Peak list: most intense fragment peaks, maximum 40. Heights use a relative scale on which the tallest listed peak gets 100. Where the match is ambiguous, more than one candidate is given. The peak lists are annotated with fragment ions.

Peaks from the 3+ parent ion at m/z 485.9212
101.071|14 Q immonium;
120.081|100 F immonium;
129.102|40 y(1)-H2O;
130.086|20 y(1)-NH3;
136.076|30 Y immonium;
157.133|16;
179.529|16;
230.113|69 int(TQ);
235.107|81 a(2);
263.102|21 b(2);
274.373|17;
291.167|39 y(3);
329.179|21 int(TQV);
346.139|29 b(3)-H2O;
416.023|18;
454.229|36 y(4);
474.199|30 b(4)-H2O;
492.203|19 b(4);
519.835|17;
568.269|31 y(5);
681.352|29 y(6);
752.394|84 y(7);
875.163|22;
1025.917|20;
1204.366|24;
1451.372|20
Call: DFTQVLALNYGSK
How sure: 99%
Calculated monoisotopic mass: 1454.7405 Da | Species: Helicobacter pylori | Order taken from the database: D1-F2, T3-Q4, V5-L6, G11-K13

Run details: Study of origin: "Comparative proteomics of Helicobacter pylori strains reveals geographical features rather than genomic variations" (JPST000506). Sample conditions: organism: Helicobacter pylori. Proteolysis was carried out with trypsin.